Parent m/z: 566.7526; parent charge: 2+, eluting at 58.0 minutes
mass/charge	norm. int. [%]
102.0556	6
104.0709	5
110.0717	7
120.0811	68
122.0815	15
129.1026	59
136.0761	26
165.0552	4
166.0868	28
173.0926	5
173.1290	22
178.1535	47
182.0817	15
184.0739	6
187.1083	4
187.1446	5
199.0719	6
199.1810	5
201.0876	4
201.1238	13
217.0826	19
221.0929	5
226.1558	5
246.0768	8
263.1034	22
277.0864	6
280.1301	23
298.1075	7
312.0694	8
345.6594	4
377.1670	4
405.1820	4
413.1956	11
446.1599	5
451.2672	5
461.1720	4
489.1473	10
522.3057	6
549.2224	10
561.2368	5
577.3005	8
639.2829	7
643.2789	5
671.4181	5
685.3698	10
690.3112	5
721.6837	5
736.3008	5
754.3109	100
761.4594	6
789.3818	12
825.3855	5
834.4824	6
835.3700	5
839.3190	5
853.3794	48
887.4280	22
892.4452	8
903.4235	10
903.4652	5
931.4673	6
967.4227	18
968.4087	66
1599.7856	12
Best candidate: M(+15.99)EKSFDVNF
Match confidence: firm
Mods: oxidation on M1
Mass error: -0.0 ppm
Share of listed intensity explained: 41%
Cleavages seen: 6 of 8
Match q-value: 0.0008
Protein's organism: Homo sapiens
Neutral mass: 1131.491 Da
Order not shown by the fragments: M1-E2, S4-F5
Assigned peaks:
166.0868: y1 +F
280.1301: y2 +N
277.0864: b2 +M(+15.99)E
405.1820: b3 +K
639.2829: b5 +SF
754.3109: b6 +D
853.3794: b7 +V
967.4227: b8 +N
263.1034: y2-NH3
690.3112: b6-CH4SO
736.3008: b6-H2O
789.3818: b7-CH4SO
835.3700: b7-H2O
903.4235: b8-CH4SO
825.3855: a7
102.0556: immonium E
120.0811: immonium F

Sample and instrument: The biological material was derived from Homo sapiens. The sample: strain: HCT116; material: colon cancer cells. Undigested sample; no protease applied. Spectrometer: Orbitrap Fusion Lumos.